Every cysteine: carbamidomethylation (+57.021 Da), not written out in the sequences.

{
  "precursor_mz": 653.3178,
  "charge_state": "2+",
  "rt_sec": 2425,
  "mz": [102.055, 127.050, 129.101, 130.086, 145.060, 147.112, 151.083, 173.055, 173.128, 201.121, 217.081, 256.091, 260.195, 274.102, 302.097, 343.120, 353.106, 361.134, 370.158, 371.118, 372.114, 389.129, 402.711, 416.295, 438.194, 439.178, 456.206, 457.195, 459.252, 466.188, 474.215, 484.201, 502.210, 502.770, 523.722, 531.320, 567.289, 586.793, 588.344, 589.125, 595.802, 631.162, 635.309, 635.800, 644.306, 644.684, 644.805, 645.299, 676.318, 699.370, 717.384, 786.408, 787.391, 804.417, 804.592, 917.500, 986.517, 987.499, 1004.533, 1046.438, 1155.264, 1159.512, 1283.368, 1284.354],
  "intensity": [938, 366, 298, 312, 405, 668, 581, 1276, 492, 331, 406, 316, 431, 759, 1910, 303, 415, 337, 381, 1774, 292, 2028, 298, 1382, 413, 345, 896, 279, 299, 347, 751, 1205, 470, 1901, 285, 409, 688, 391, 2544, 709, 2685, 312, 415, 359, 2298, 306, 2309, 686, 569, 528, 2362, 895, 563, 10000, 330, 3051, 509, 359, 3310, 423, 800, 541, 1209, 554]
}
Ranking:
  N(deam)GESLSEGDRLK, probability 0.99
Modifications: deamidation on N1; Monoisotopic mass: 1304.6208 Da; Explained intensity: 83%; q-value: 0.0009; Order not shown by the fragments: none
Assigned peaks: 102.055 imm. E, 129.101 y1-H2O, 130.086 y1-NH3, 145.060 a2, 147.112 y1, 173.055 b2, 173.128 internal SL-CO, 201.121 internal SL, 217.081 internal ES, 260.195 y2, 274.102 a3, 302.097 b3, 361.134 a4, 371.118 b4-H2O, 389.129 b4, 402.711 y7++, 416.295 y3, 459.252 y8++, 474.215 a5, 484.201 b5-H2O, 502.210 b5, 502.770 y9++, 523.722 b10++, 531.320 y4, 567.289 y10++, 586.793 y11-H2O++, 588.344 y5, 595.802 y11++, 644.306 precursor-H2O++, 644.805 precursor-NH3++, 699.370 y6-H2O, 717.384 y6, 786.408 y7-H2O, 787.391 y7-NH3, 804.417 y7, 917.500 y8, 986.517 y9-H2O, 987.499 y9-NH3, 1004.533 y9, 1046.438 b10, 1159.512 b11

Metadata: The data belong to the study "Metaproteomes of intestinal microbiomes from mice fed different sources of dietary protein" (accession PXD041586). Sample details: strain: C57BL/6J; material: feces; treatment: 20% casein protein diet. Proteins were subjected to digestion with trypsin. Fragmentation: HCD; instrument: Q Exactive HF.